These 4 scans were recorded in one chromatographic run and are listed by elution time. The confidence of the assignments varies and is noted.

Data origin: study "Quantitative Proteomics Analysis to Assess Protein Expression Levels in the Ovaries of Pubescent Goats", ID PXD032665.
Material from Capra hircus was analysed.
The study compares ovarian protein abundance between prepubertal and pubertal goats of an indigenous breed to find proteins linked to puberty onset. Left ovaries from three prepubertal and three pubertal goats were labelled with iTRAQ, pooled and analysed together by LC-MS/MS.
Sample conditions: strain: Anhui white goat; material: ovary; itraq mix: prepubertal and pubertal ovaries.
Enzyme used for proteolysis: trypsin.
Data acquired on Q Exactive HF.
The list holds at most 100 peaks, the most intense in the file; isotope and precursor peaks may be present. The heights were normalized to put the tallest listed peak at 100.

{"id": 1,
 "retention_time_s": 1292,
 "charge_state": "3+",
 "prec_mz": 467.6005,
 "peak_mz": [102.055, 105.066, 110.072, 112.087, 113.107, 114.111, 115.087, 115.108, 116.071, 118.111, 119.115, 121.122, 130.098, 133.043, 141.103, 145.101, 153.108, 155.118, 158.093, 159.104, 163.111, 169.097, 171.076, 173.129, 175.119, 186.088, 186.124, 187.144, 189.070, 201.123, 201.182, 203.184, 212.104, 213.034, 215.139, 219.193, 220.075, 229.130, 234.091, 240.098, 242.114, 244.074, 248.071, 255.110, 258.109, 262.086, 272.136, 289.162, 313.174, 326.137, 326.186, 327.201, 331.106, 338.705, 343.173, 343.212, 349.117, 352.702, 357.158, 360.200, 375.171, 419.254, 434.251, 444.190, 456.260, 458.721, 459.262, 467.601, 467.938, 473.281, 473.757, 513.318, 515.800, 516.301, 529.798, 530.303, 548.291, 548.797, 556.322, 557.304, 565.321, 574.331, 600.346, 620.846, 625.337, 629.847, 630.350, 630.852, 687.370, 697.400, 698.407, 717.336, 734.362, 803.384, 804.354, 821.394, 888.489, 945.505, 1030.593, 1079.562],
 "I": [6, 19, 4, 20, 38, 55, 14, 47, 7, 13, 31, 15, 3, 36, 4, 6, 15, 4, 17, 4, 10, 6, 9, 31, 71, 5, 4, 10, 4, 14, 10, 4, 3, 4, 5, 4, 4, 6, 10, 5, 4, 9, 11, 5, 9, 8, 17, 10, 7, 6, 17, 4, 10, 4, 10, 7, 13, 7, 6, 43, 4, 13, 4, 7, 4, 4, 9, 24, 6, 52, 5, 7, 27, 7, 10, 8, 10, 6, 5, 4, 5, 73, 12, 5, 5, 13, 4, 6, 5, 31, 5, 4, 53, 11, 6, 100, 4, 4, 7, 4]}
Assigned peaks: 175.12 y1, 114.11 reporter, 115.11 reporter, 113.11 reporter, 697.40 y7, 119.12 reporter, 467.60 precursor^3, 112.09 imm. R-NH3, 326.19 y3-NH3, 158.09 y1-NH3, 121.12 reporter, 118.11 reporter, 529.80 b7^2, 548.29 b2, 530.30 b7^2 M+1, 513.32 y5, 343.21 y3, 352.70 b3^2, 229.13 y2-NH3, 467.94 precursor^3 M+1, 698.41 y7 M+1, 687.37 b3-NH3, 945.51 b6, 888.49 b5
Assignment: (+304.21)-DQRT(-18.01)TGIPAR
Match confidence: 45%
Next best: (+304.21)-DQRTT(-18.01)GIPAR (45%)
The site of the modification is ambiguous.
Observed mass: 1399.780 Da

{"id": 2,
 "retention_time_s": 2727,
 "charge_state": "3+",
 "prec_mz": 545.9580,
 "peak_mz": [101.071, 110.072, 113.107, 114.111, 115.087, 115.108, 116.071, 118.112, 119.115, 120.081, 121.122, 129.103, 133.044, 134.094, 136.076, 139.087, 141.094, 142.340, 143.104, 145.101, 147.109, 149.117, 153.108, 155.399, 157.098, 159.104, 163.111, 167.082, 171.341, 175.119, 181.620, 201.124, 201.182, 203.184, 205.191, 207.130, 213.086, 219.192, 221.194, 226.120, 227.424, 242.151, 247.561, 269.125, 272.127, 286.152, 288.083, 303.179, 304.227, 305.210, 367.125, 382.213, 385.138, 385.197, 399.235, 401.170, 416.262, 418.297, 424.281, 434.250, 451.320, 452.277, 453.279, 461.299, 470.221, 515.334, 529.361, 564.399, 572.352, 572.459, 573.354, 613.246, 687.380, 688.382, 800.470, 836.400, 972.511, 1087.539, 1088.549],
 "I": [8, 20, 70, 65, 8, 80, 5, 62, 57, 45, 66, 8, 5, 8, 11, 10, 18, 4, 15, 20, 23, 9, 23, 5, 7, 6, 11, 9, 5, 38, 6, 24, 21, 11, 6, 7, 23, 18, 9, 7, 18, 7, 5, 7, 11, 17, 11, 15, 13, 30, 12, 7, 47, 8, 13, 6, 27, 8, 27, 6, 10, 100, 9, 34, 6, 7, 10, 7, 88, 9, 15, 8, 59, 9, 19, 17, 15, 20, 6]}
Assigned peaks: 452.28 b1, 572.35 y5, 115.11 reporter, 113.11 reporter, 121.12 reporter, 114.11 reporter, 118.11 reporter, 687.38 y6, 119.12 reporter, 385.14 internal PN(+0.98)GD, 175.12 y1, 305.21 intact tag, 416.26 y3, 424.28 a1, 213.09 internal PN(+0.98), 1087.54 y10, 800.47 y7, 286.15 y2-NH3, 836.40 b5, 573.35 y5 M+1, 303.18 y2, 972.51 y9, 399.24 y3-NH3, 272.13 internal DGV, 288.08 internal N(+0.98)GD, 688.38 y6 M+1, 453.28 b1 M+1, 129.10 internal GV-CO, 101.07 imm. Q, 613.25 internal PN(+0.98)GDID, 515.33 y4, 242.15 internal LQ, 157.10 internal GV, 401.17 internal N(+0.98)GDI, 1088.55 y10 M+1
Assignment: (+304.21)-FPN(+0.98)GDIDGVLQR
Match confidence: 90%
Modifications: an iTRAQ 8-plex tag on the N-terminus and deamidation on N3 | Observed mass: 1634.852 Da

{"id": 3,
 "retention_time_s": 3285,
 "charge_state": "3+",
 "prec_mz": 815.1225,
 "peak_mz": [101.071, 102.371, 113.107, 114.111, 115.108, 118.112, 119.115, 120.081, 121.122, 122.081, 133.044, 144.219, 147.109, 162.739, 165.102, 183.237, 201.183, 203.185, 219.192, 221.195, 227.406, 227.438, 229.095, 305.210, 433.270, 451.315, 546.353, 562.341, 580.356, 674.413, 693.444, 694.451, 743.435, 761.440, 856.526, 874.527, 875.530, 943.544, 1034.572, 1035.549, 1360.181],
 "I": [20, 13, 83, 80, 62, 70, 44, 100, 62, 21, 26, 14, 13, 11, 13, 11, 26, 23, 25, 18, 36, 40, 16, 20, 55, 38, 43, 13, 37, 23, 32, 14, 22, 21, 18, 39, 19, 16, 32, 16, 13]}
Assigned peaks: 113.11 reporter, 114.11 reporter, 118.11 reporter, 121.12 reporter, 115.11 reporter, 433.27 b1, 119.12 reporter, 546.35 b2, 874.53 b5, 451.32 y1, 580.36 y2, 693.44 y3, 133.04 imm. C(cam), 674.41 b3, 743.44 b4-H2O, 761.44 b4, 101.07 imm. Q, 305.21 intact tag, 875.53 b5 M+1, 856.53 b5-H2O, 694.45 y3 M+1, 562.34 y2-H2O
Assignment: (+304.21)-QIQSLC(+57.02)FQVNNLLEK(+304.21) via the M+1 peak
Match confidence: 75%
Next best: (+304.21)-QIQSLC(+57.02)FQVN(+0.98)NLLEK(+304.21) (10%); (+304.21)-QIQSLC(+57.02)FQVNN(+0.98)LLEK(+304.21) (5%)
The extra dalton could be deamidation or an isotope peak.
Observed mass: 2442.346 Da (M+1 peak)

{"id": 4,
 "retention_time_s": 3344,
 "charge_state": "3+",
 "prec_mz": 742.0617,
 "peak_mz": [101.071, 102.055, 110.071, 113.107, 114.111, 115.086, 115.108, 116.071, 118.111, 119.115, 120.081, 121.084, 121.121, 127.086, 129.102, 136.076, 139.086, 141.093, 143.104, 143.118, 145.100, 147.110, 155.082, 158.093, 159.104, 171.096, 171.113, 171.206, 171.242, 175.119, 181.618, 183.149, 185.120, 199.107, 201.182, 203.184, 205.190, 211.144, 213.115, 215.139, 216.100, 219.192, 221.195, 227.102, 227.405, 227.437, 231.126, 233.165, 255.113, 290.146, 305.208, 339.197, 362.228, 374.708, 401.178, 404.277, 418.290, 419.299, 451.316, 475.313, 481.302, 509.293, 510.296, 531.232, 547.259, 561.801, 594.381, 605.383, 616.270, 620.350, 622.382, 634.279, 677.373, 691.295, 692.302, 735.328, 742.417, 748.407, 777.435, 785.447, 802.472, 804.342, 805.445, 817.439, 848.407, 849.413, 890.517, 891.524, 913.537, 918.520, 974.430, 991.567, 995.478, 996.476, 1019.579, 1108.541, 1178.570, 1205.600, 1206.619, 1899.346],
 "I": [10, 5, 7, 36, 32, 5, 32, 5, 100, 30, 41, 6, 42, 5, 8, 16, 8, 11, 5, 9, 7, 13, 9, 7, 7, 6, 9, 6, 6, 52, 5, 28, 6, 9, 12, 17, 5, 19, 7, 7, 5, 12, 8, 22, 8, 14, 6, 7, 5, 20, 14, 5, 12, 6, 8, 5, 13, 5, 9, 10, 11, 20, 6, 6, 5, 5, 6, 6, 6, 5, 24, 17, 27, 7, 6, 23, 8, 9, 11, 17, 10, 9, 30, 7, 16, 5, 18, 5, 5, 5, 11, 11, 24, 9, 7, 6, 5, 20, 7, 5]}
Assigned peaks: 118.11 reporter, 175.12 y1, 121.12 reporter, 113.11 reporter, 114.11 reporter, 115.11 reporter, 119.12 reporter, 805.45 b5, 677.37 b3, 995.48 y8, 735.33 y6, 290.15 y2, 1205.60 y10, 634.28 y5, 848.41 y7, 418.29 b1, 777.44 a5, 991.57 a7, 101.07 imm. Q, 748.41 b4, 996.48 y8 M+1, 401.18 y3-H2O, 158.09 y1-NH3, 1019.58 b7, 1108.54 y9, 616.27 y5-H2O, 918.52 b6, 849.41 y7 M+1, 102.06 imm. E
Assignment: (+304.21)-LSD(+57.02)AGITPLFLTSQEDR
Match confidence: 70%
Observed mass: 2223.163 Da